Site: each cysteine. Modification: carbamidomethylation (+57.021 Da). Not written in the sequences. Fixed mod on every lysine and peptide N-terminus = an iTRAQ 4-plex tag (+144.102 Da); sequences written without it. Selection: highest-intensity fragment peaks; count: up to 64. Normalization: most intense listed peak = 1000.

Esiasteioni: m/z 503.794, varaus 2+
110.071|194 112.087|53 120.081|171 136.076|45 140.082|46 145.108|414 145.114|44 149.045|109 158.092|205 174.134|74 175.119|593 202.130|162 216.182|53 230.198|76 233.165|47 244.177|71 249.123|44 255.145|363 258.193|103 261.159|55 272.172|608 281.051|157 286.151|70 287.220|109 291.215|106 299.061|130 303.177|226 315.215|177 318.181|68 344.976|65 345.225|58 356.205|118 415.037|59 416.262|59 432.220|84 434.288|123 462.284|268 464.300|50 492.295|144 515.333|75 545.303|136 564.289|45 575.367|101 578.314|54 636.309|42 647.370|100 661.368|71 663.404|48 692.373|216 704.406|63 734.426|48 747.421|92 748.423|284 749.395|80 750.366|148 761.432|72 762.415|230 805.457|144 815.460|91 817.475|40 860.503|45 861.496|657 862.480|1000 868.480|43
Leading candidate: GLFLEGAR
Match probability: 0.99
PTMs: only the fixed ones | Molecular formula: C43[13C]3H75N12[15N]O12 | Calculated mass: 1005.5729 Da | Intensity explained: 36% | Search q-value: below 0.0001 | Precursor neutral mass: 1005.573 Da
Labelled peaks: Imm-R-NH3 (112.09), Imm-F (120.08), cleaved tag (145.11), y1-NH3 (158.09), a1 (174.13), y1 (175.12), b1 (202.13), y3-NH3 (286.15), a2 (287.22), y3 (303.18), b2 (315.22), y4 (432.22), a3 (434.29), b3 (462.28), y5 (545.30), b4 (575.37), y6 (692.37), b5 (704.41), b6 (761.43), y7 (805.46)

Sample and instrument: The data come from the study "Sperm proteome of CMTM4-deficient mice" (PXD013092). This one is from Mus musculus. Conditions of this sample: material: sperm; itraq mix: Cmtm4 knockout and wild type. Enzyme used for proteolysis: trypsin. Measured on Q Exactive.